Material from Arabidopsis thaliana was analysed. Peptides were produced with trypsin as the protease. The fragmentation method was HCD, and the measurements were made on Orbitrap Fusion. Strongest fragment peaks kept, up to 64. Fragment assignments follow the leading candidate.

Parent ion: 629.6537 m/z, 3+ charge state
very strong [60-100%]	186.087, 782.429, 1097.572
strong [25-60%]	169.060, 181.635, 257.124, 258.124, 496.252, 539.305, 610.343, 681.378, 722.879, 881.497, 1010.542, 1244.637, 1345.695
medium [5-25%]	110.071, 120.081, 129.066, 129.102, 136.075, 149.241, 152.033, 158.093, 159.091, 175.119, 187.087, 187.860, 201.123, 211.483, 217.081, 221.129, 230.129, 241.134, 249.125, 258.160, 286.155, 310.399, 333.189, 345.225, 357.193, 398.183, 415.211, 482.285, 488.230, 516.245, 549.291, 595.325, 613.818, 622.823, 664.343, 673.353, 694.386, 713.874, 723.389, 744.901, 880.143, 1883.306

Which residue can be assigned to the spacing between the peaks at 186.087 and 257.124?
Gap 71.037: alanine (A), residue mass 71.037.

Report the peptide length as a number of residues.
Number of residues: 18.

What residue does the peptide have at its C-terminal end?
The residue is arginine (R).

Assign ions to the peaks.
175.119 y1
345.225 y3
482.285 y4
539.305 y5
610.343 y6
681.378 y7
782.429 y8
881.497 y9
1010.542 y10
1097.572 y11
549.291 y11(2+)
1244.637 y12
622.823 y12(2+)
1345.695 y13
673.353 y13(2+)
722.879 y14(2+)
186.087 b2
257.124 b3
613.818 y12-18(2+)
713.874 y14-18(2+)
169.060 b2-17
158.093 a2
129.066 int(AG)
201.123 int(VT)
217.081 int(SE)
221.129 int(TF-28)
230.129 int(AW-28)
249.125 int(TF)
258.124 int(AW)
258.160 int(WV-28)
286.155 int(WV)
357.193 int(AWV)
110.071 imm H
120.081 imm F
159.091 imm W

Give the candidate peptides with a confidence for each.
GQAWVTFSEVTAAGHAVR
ID confidence: 0.99

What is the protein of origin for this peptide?
U2 small nuclear ribonucleoprotein B'' (U2B'', O22922), residues 53 to 70 (not unique: other genes encoding it, 3).

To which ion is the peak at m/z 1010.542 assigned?
At m/z 1010.542 the ion is y10, which denotes the last 10 residues (EVTAAGHAVR), charge 1+.